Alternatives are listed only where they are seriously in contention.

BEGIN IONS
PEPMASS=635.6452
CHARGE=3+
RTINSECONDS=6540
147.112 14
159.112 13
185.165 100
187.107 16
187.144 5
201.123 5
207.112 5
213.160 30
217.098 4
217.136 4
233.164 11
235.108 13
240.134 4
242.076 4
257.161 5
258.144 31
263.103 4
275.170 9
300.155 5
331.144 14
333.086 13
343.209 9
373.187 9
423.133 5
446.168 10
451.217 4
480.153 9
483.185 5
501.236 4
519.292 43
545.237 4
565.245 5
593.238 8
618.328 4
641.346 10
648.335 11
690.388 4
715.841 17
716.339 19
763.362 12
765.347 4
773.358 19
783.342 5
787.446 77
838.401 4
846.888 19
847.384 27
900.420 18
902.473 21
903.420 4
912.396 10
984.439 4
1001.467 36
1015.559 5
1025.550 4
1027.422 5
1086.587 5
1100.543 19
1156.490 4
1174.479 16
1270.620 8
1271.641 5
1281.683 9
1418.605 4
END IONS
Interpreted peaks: y1 (147.112), y2 (275.170), y4 (519.292), y5 (648.335), y6 (763.362), y7 (900.420), y8 (1001.467), y8(2+) (501.236), y9 (1100.543), y12(2+) (715.841), y13(2+) (773.358), y14(2+) (846.888), y15(2+) (903.420), b2 (213.160), y2-H2O (257.161), y2-NH3 (258.144), y8-NH3 (984.439), a2 (185.165), int(VT) (201.123), int(FD-CO) (235.108), int(FD) (263.103), int(C[+57.0215]GL) (331.144), int(DC[+57.0215]G) (333.086), int(PFQ) (373.187), int(FDC[+57.0215]) (423.133), int(DC[+57.0215]GL) (446.168), int(FDC[+57.0215]G) (480.153), int(THDE) (483.185), y12(2+) iso1 (716.339), y14(2+) iso1 (847.384)
Best match: VLFDC[+57.0215]GLVTHDEPFQK, almost certain
Elemental formula: C86H129N21O26S
Precursor mass error: -0.0 ppm
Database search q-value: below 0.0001
From protein: Leucine--tRNA ligase (leuS, Q6MQU3)
Location: 540-555
Organism: Bdellovibrio bacteriovorus
Order not fixed by the main ion series: C5-L7, P13-F14

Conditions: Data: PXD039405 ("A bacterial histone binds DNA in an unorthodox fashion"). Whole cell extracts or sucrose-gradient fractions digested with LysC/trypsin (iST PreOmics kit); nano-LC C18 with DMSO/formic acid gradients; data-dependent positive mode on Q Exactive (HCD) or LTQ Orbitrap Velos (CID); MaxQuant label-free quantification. Digestion protease: trypsin. Method used for fragmentation: HCD.